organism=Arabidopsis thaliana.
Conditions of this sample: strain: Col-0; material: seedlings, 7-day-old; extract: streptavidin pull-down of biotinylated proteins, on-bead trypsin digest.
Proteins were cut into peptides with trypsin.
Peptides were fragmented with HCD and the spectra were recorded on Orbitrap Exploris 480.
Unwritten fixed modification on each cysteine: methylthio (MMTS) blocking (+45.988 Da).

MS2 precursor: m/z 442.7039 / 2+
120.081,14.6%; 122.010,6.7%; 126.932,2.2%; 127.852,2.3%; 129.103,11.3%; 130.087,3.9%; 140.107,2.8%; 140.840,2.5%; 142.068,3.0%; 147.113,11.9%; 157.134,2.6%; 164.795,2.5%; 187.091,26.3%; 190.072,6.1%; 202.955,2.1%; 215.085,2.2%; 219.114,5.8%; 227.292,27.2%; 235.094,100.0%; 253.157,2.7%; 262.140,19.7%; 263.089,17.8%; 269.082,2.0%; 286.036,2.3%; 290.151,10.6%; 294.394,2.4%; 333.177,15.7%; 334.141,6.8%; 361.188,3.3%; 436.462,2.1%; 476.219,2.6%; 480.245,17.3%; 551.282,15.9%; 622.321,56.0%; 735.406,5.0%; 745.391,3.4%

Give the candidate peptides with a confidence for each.
CLAAFADK, 99%

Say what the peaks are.
- y1, 147.113
- y2, 262.140
- y3, 333.177
- y4, 480.245
- y5, 551.282
- y6, 622.321
- y7, 735.406
- b2, 263.089
- y1-H2O, 129.103
- y1-NH3, 130.087
- a1, 122.010
- a2, 235.094
- internal AF, 219.114
- internal AAF, 290.151
- internal FAD, 334.141
- internal AAFA, 361.188
- immonium F, 120.081

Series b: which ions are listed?
b2.

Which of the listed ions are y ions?
y1, y2, y3, y4, y5, y6 and y7.

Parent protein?
PME1 (AXX17_At4g13940, A0A178V019), residues 56 to 63; number of other genes with the same peptide: 3.

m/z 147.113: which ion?
m/z: 147.113 | Ion: y1 | Description: the last residue (K), charge 1+